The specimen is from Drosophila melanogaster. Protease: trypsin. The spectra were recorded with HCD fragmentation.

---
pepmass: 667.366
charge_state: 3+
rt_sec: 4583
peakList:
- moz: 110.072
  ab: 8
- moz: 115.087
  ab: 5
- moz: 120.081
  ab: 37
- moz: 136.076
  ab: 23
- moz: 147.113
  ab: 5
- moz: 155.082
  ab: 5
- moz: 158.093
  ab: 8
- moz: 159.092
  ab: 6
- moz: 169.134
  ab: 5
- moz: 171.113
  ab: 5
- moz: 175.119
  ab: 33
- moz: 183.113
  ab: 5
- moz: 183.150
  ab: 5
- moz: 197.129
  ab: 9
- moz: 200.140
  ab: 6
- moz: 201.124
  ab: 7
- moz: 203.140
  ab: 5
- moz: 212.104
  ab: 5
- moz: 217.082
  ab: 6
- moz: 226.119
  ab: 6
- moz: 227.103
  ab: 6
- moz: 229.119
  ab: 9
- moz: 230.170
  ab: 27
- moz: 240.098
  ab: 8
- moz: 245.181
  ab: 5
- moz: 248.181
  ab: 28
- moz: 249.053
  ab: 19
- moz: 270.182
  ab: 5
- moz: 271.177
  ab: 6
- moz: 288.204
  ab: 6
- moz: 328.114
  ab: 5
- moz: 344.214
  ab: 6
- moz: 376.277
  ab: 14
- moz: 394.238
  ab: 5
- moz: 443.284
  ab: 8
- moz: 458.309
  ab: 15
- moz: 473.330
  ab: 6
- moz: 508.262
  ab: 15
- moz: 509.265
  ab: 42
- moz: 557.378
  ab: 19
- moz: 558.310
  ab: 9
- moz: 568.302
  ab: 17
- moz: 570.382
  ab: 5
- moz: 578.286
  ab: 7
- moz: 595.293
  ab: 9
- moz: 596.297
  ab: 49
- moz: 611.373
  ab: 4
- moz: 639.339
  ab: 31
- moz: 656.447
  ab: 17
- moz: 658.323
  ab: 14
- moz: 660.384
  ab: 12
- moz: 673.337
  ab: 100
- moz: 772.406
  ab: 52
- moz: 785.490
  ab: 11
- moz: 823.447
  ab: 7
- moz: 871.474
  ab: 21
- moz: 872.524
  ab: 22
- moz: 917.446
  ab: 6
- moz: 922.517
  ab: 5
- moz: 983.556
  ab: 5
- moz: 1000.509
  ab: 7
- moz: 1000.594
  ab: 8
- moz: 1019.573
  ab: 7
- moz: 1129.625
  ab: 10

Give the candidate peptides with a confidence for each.
(+229.16)-NVDDVVEQSEVVAVLR (high, 99%)

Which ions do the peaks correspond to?
175.12: y1, 288.20: y2, 458.31: y4, 557.38: y5, 656.45: y6, 785.49: y7, 872.52: y8, 1129.63: y10, 344.21: b1, 443.28: b2, 558.31: b3, 673.34: b4, 772.41: b5, 871.47: b6, 1000.51: b7, 158.09: y1-NH3, 271.18: y2-NH3, 983.56: y9-NH3, 171.11: int VA, 201.12: int VE-CO, 217.08: int SE, 229.12: int VE, 270.18: int VVA, 230.17: tag ion

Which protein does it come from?
Replication factor C subunit 2 (Rfc37, Q9VX15), residues 40 to 55.